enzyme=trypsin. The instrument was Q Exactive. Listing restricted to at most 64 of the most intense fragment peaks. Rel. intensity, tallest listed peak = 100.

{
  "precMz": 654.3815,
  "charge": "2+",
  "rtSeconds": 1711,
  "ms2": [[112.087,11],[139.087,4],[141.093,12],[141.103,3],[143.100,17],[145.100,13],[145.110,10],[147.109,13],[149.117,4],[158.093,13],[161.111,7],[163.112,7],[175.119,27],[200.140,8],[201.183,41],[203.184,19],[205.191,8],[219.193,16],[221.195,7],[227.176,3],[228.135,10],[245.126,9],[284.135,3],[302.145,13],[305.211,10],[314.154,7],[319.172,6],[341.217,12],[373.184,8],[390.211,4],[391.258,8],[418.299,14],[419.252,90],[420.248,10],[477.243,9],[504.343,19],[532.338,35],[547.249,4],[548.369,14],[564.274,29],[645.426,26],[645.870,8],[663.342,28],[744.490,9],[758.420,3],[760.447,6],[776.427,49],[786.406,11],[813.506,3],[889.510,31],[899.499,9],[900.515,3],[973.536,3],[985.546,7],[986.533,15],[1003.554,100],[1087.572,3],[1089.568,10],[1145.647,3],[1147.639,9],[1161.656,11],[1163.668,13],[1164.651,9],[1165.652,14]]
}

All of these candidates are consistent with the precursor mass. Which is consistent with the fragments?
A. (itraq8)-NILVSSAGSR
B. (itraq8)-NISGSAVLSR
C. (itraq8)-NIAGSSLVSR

A, which is (itraq8)-NILVSSAGSR.

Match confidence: 0.99
What each peak is: y1 +R 175.119 | y3 +GS 319.172 | y4 +A 390.211 | y5 +S 477.243 | y6 +S 564.274 | y7 +V 663.342 | y8 +L 776.427 | y9 +I 889.510 | b1 +(itraq8)-N 419.252 | b2 +I 532.338 | b3 +L 645.426 | b4 +V 744.490 | y1-NH3 158.093 | y2-NH3 245.126 | y3-NH3 302.145 | y4-NH3 373.184 | y6-NH3 547.249 | y8-H2O 758.420 | b5-H2O 813.506 | a1 391.258 | a2 504.343 | prec-NH3²⁺ 645.870 | internal IL 227.176 | immonium R-NH3 112.087 | whole tag 305.211